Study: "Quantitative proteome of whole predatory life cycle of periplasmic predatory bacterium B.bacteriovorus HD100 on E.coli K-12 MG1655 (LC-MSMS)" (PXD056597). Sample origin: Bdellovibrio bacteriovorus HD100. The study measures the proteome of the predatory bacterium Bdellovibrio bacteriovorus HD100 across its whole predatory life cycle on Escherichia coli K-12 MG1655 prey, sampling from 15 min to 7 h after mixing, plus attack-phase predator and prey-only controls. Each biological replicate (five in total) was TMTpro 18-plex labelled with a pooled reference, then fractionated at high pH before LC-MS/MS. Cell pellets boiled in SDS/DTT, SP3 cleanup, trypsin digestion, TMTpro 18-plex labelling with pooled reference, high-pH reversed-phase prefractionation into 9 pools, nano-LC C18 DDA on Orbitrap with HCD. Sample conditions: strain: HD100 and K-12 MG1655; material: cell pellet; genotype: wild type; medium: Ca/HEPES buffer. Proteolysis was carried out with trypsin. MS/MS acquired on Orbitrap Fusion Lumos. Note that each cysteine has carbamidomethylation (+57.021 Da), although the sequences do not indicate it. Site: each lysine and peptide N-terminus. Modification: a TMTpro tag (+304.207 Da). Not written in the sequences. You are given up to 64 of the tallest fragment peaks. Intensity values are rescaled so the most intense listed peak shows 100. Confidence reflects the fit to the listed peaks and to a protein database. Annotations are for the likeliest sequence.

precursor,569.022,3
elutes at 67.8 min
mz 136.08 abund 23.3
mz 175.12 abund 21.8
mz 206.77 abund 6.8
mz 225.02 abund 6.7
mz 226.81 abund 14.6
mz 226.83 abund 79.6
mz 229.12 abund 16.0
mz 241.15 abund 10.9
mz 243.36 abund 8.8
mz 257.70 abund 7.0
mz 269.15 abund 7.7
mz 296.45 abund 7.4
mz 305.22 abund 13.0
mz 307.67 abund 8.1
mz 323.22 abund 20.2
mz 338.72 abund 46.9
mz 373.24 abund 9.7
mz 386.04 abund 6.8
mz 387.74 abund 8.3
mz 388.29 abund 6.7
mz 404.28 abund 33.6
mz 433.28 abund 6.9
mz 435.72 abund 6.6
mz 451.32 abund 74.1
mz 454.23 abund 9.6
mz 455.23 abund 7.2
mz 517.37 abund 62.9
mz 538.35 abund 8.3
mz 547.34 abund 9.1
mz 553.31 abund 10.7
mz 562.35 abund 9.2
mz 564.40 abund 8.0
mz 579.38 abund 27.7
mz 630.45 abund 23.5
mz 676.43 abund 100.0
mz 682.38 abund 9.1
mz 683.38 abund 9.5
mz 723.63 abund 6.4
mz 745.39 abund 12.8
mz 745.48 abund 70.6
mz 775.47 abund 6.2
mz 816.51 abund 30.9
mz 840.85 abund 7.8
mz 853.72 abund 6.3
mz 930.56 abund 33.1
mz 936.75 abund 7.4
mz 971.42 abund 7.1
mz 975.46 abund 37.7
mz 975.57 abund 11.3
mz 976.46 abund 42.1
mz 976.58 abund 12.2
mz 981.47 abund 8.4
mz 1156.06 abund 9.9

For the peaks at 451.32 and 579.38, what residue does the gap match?
The peaks are 128.06 apart, matching glutamine (Q) with residue mass 128.06.

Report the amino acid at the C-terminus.
That is lysine (K).

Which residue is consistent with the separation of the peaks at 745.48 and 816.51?
A gap of 71.03 fits alanine (A), residue mass 71.04.

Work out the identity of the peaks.
* 451.32 = y(1)
* 579.38 = y(2)
* 676.43 = y(3)
* 338.72 = y(3)++
* 404.28 = b(1)
* 517.37 = b(2)
* 630.45 = b(3)
* 745.48 = b(4)
* 816.51 = b(5)
* 930.56 = b(6)
* 562.35 = y(2)-NH3
* 229.12 = internal-ID
* 305.22 = whole tag

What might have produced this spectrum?
- VLIDANVPQK (prob. 0.99)

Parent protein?
EcxA zinc-binding domain-containing protein (Bd0607, Q6MQ74), residues 283 to 292.

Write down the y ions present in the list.
y1, y2 and y3.

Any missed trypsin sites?
None present.

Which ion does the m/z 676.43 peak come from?
m/z 676.43 corresponds to y(3), i.e. the last 3 residues (PQK), charge 1+.